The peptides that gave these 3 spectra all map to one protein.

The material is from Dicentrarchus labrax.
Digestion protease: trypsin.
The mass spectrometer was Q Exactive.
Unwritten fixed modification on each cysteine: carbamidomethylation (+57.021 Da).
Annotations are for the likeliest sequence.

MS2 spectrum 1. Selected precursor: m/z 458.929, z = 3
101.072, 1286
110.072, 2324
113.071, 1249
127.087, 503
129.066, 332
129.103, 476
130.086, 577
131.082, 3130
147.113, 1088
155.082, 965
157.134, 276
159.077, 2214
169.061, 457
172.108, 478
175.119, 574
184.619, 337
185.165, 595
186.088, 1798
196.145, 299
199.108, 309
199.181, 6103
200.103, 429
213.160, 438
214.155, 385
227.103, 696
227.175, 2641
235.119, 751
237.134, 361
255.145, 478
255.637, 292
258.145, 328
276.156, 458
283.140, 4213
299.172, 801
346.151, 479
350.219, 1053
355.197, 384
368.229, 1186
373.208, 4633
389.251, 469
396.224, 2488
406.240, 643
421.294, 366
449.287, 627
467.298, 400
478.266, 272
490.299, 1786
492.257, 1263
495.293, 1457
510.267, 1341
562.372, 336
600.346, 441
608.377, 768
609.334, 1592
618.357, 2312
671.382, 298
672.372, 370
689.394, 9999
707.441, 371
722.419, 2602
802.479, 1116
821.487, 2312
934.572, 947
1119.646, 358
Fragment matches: y1 +K at 147.113, y2 +E at 276.156, y3 +P at 373.208, y4 +H at 510.267, y4 2+ at 255.637, y5 +V at 609.334, y6 +I at 722.419, y7 +V at 821.487, y8 +I at 934.572, y10 +GQ at 1119.646, y11 3+ +P at 406.240, b2 +AS at 159.077, y1-H2O at 129.103, y1-NH3 at 130.086, y2-H2O at 258.145, y3-H2O at 355.197, y4-H2O at 492.257, y11-NH3 2+ at 600.346, a2 at 131.082, internal PGQ at 283.140, internal GQI at 299.172, internal IVH at 350.219, internal PGQI at 396.224, internal VIVH at 449.287, internal PGQIV at 495.293, internal PGQIVI at 608.377, imm. Q at 101.072, imm. H at 110.072
Putative peptide: ASPGQIVIVHPEK
Conf.: high
Another precursor seems to contribute: LLAQTTLR, 2+, precursor 458.28. Ions: y1 at 175.119, b2 at 227.175, y3 at 389.251, y4 at 490.299, y5 at 618.357, y6 at 689.394, y7 at 802.479

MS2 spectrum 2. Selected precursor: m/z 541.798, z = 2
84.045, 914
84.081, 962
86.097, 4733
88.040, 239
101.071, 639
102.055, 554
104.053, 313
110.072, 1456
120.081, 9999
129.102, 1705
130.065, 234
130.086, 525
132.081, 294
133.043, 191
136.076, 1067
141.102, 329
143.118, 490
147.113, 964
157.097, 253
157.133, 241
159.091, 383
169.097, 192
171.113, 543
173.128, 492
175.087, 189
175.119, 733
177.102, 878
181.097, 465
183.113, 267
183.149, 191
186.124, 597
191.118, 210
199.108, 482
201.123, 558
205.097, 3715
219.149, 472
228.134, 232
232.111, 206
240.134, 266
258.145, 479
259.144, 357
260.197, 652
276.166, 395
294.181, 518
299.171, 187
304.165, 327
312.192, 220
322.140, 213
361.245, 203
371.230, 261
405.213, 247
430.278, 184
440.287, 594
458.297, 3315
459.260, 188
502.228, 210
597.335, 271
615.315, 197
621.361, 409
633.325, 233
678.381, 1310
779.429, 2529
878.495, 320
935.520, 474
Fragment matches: y1 +K at 147.113, y2 +L at 260.197, y3 +T at 361.245, y4 +P at 458.297, y5 +Y at 621.361, y6 +G at 678.381, y7 +T at 779.429, y8 +V at 878.495, y9 +G at 935.520, b2 +FG at 205.097, b3 +V at 304.165, b4 +T at 405.213, y1-H2O at 129.102, y1-NH3 at 130.086, y4-H2O at 440.287, y9-H2O 2+ at 459.260, a2 at 177.102, internal GV at 157.097, internal PT-CO at 171.113, internal VT-CO at 173.128, internal PT-H2O at 181.097, internal VT-H2O at 183.113, internal PT at 199.108, internal VT at 201.123, internal GVT-H2O at 240.134, internal GVT at 258.145, internal PTL-H2O at 294.181, internal PTL at 312.192, internal TGY at 322.140, imm. K-NH3 at 84.081, imm. L/I at 86.097, imm. F at 120.081, imm. Y at 136.076
Putative peptide: FGVTGYPTLK
Conf.: high

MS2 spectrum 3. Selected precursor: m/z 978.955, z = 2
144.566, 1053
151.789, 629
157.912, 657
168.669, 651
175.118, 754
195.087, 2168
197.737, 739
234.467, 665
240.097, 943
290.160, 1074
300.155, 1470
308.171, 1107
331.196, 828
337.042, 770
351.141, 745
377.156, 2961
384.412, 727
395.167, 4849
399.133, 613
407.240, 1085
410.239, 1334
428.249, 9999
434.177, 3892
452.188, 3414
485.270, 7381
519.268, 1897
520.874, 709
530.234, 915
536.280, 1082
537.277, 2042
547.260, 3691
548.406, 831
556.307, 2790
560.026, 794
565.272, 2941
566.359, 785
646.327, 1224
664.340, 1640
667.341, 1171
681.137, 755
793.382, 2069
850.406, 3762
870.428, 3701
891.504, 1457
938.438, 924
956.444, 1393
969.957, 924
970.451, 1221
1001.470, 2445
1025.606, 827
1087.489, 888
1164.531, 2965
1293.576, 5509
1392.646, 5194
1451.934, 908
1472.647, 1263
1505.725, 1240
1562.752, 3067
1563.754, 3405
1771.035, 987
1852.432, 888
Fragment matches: y3 +PSK at 331.196, y4 +P at 428.249, y5 +G at 485.270, y6 +A at 556.307, y9 +GEQ at 870.428, y10 +M at 1001.470, y11 +Y at 1164.531, y12 +E at 1293.576, y13 +V at 1392.646, y14 +I at 1505.725, y15 +G at 1562.752, y16 2+ +H at 850.406, b3 +EQH at 395.167, b4 +G at 452.188, b5 +I at 565.272, b6 +V at 664.340, b7 +E at 793.382, b8 +Y at 956.444, b9 +M at 1087.489, b13 at 1472.647, y4-H2O at 410.239, y7-NH3 at 667.341, b2-H2O at 240.097, b3-H2O at 377.156, b4-H2O at 434.177, b5-H2O at 547.260, b6-H2O at 646.327, b8-H2O at 938.438, a5 at 537.277, precursor-H2O 2+ at 969.957, precursor-NH3 2+ at 970.451, internal HG at 195.087, internal HGI at 308.171, internal HGIV at 407.240, y15 13C at 1563.754
Putative peptide: EQHGIVEYMGEQAGPPSK
Conf.: fairly high

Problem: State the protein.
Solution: Protein disulfide-isomerase A4 (PDIA4, E6ZII6).

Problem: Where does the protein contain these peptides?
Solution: FGVTGYPTLK (245-254), EQHGIVEYMGEQAGPPSK (269-286), ASPGQIVIVHPEK (348-360).

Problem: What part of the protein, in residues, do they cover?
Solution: In residues: 41 of 643, or 6%.